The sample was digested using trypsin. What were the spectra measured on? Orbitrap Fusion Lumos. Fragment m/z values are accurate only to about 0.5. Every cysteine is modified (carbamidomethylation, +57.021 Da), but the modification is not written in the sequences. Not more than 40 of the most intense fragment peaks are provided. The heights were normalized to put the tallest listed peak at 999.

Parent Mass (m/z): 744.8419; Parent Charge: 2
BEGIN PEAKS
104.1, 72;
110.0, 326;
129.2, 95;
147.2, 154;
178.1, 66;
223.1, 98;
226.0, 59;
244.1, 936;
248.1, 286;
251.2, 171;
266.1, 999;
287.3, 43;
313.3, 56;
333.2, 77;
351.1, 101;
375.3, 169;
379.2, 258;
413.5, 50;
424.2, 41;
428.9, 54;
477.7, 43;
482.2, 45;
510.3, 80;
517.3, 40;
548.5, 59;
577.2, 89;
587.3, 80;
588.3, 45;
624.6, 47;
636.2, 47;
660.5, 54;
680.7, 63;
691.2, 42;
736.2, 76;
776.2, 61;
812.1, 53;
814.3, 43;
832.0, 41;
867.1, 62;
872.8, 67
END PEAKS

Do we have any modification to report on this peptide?
The answer is no.

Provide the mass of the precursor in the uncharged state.
The calculation (m/z − 1.00728) × 2 returns 1487.669 Da.

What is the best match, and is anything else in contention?
GAHIMNSTCAAMPK
Conf.: very strong
Lower-ranked matches: none in contention

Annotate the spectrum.
147.2 y1, 244.1 y2, 375.3 y3, 517.3 y5, 266.1 b3, 379.2 b4, 510.3 b5, 248.1 b3-18, 482.2 a5, 129.2 b2 or y1-18, 104.1 M immonium, 110.0 H immonium

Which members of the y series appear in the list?
y1, y2, y3 and y5.